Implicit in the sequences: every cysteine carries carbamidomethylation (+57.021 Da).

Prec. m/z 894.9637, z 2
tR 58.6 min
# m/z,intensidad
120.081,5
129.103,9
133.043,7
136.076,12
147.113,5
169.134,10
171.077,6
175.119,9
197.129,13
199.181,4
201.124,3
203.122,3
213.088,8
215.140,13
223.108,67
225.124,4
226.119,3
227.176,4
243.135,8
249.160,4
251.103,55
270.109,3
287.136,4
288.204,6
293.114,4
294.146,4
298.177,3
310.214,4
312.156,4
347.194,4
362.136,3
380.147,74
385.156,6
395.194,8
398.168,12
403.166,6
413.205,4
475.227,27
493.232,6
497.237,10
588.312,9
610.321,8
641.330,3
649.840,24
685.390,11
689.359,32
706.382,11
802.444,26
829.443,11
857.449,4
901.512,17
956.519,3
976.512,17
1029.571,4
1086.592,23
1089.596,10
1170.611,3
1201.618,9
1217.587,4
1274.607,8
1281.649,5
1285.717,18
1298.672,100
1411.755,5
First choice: ELCTPVIFGSPQIAEK
Conf.: probable
PTMs: only the fixed ones
Formula: C80H129N19O25S
Monoisotopic mass: 1787.9128 Da
Share of listed intensity explained: 16%
Bond coverage: 9 of 15
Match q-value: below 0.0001
Precursor neutral mass: 1787.913 Da
Residues the ladder does not order: E1-L2, P5-V6, G9-S10, P11-I13, A14-E15
Peak assignments:
| m/z | ion |
|---|---|
| 120.081 | immonium F |
| 129.103 | y1-H2O |
| 133.043 | immonium C(cam) |
| 147.113 | y1 |
| 215.140 | a2 |
| 225.124 | b2-H2O |
| 243.135 | b2 |
| 347.194 | y3 |
| 385.156 | b3-H2O |
| 403.166 | b3 |
| 685.390 | y6 |
| 829.443 | y8 |
| 976.512 | y9 |
| 1089.596 | y10 |
| 1285.717 | y12 |

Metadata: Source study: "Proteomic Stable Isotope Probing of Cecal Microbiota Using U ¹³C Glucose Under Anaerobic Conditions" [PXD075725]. Conditions of this sample: organism: mouse cecal microbiota; treatment: 100% U-13C glucose labelling; medium: deoxygenated M9 medium with 0.3 g/L sodium thioglycolate; setting: anaerobic incubation. Proteins were proteolysed with trypsin. Spectra were acquired by HCD fragmentation; the instrument was Orbitrap Fusion Lumos.